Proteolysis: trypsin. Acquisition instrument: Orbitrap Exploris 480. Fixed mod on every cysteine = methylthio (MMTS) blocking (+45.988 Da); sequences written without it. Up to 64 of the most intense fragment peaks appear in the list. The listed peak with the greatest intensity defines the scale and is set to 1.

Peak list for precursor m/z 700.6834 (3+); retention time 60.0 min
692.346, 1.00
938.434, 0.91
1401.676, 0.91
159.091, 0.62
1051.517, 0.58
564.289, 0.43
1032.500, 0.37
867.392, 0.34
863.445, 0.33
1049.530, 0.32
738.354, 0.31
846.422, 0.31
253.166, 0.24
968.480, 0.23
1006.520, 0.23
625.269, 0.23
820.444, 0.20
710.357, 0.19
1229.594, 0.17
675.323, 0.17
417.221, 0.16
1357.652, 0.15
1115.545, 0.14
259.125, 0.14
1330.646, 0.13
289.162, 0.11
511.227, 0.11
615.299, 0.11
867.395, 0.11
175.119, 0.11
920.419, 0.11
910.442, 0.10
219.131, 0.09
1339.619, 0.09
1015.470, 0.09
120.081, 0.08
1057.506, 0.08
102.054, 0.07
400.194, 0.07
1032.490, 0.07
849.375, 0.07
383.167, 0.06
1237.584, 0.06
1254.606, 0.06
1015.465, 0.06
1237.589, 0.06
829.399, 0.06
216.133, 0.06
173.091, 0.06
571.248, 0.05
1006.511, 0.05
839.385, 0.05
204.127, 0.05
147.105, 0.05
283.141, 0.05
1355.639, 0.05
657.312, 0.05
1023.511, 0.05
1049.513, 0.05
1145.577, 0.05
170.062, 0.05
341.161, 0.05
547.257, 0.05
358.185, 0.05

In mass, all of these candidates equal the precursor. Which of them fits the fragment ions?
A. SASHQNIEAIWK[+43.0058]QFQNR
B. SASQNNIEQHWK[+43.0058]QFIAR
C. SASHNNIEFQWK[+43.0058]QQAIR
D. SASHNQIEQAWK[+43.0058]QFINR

Answer: A, SASHQNIEAIWK[+43.0058]QFQNR. Matched fragment ions of the b and y series: 15 for A, 1 for B, 2 for C and 6 for D.

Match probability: 0.90
Peak labels:
ion	m/z
imm E	102.054
imm F	120.081
imm W	159.091
y1	175.119
y2	289.162
internal WK[+43.0058]	358.185
b4	383.167
y3-NH3	400.194
y3	417.221
b5	511.227
y4-NH3	547.257
y4	564.289
b6	625.269
y5-NH3	675.323
y5	692.346
a7	710.357
b7	738.354
y6-NH3	846.422
y6	863.445
b8	867.395
a9	910.442
b9-H2O	920.419
b9	938.434
y7-NH3	1032.500
y7	1049.530
b10	1051.517
y8-NH3	1145.577
b11	1237.589